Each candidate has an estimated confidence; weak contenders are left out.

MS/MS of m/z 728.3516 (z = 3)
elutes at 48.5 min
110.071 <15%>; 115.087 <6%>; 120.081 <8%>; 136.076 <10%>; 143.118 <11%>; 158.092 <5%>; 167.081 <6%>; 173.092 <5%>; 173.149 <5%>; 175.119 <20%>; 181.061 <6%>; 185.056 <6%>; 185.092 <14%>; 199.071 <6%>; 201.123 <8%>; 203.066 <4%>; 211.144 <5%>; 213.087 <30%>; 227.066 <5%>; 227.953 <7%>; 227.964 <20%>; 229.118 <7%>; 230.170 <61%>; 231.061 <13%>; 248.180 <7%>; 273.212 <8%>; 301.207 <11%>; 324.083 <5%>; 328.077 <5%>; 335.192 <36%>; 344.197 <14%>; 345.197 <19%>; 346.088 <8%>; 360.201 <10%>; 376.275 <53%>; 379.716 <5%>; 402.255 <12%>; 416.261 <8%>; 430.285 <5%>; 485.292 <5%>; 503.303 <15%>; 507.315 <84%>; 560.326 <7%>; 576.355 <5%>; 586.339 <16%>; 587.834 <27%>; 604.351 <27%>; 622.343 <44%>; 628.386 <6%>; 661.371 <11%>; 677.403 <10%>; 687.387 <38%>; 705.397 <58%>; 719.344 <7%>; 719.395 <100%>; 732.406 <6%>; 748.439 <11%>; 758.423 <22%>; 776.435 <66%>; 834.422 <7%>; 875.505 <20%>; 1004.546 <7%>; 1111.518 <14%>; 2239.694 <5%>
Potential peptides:
* (tmt)-ATTTTAVEDDDDPDMK(tmt), probability 0.99
PTMs: a TMT 6/10/11-plex tag on the N-terminus and a TMT 6/10/11-plex tag on K16
Elemental formula: C84[13C]8H149N19[15N]2O37S
Calculated monoisotopic mass: 2182.0353 Da
Share of listed intensity explained: 70%
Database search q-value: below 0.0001
Protein's organism: Drosophila melanogaster
Observed mass: 2182.033 Da
Order not shown by the fragments: none
Fragment annotation: 173.092 -> internal-TA, 185.092 -> internal-DP-CO, 201.123 -> internal-VE-CO, 203.066 -> internal-DD-CO, 213.087 -> internal-DP, 229.118 -> internal-VE, 230.170 -> whole tag, 231.061 -> internal-DD, 273.212 -> a1, 301.207 -> b1, 346.088 -> internal-DDD, 360.201 -> y4²⁺, 376.275 -> y1, 402.255 -> b2, 485.292 -> b3-H2O, 503.303 -> b3, 507.315 -> y2, 576.355 -> a4, 586.339 -> b4-H2O, 604.351 -> b4, 622.343 -> y3, 677.403 -> a5, 687.387 -> b5-H2O, 705.397 -> b5, 719.395 -> y4, 748.439 -> a6, 758.423 -> b6-H2O, 776.435 -> b6, 834.422 -> y5, 875.505 -> b7, 1004.546 -> b8

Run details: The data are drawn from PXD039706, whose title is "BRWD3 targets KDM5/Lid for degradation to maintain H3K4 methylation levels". The sample comes from Drosophila melanogaster. The sample: material: embryos; time: 18-24 h after egg laying; extract: anti-HA immunoprecipitation; mixed conditions: BRWD3-HA IP and Oregon-R control IP, 3 replicates each. The proteins were cleaved with trypsin. These are HCD spectra acquired on Orbitrap Fusion.